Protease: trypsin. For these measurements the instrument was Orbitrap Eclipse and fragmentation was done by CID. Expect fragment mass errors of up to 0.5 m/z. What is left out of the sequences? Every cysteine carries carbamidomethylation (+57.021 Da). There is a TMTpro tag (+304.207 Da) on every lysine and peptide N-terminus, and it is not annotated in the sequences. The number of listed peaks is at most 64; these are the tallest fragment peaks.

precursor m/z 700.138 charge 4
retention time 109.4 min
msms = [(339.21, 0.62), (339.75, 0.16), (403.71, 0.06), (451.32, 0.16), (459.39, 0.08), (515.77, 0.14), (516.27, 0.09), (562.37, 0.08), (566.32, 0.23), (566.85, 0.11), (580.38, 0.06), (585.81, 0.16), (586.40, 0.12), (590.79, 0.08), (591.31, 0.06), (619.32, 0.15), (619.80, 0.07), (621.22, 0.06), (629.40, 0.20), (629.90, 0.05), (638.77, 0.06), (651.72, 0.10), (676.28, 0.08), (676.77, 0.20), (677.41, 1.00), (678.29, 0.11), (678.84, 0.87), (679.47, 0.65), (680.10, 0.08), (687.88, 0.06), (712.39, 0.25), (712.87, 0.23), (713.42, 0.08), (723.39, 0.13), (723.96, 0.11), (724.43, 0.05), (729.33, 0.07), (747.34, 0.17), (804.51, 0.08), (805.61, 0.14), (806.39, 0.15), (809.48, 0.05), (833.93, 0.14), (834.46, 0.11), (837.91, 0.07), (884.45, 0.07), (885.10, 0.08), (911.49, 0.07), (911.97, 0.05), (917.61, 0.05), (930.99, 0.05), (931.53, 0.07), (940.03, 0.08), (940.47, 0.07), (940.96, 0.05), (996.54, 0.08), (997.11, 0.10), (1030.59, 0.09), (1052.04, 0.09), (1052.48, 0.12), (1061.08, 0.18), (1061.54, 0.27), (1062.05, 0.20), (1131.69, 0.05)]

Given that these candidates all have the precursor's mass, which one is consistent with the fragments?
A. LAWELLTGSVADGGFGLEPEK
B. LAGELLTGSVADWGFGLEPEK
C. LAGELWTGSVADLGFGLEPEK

(A)

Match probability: 99%
Matched peaks:
| m/z | ion |
|---|---|
| 339.21 | y3^2 |
| 403.71 | y4^2 |
| 451.32 | y1 |
| 562.37 | y2-H2O or y7^2 |
| 580.38 | y2 |
| 590.79 | y8^2 |
| 619.32 | y9^2 |
| 676.77 | y10^2 |
| 677.41 | y3 |
| 678.29 | y3+i |
| 678.84 | b10-H2O^2 |
| 687.88 | b10^2 |
| 712.39 | y11^2 |
| 723.39 | b11^2 |
| 804.51 | b4 |
| 805.61 | y13^2 |
| 806.39 | y4 |
| 809.48 | b13^2 |
| 833.93 | y14^2 |
| 837.91 | b14^2 |
| 884.45 | y15^2 |
| 911.49 | b15^2 |
| 917.61 | b5 |
| 930.99 | b16-H2O^2 |
| 940.03 | b16^2 |
| 996.54 | b17^2 |
| 1030.59 | b6 |
| 1052.04 | b18-H2O^2 |
| 1061.08 | b18^2 |
| 1062.05 | y18^2 |
| 1131.69 | b7 |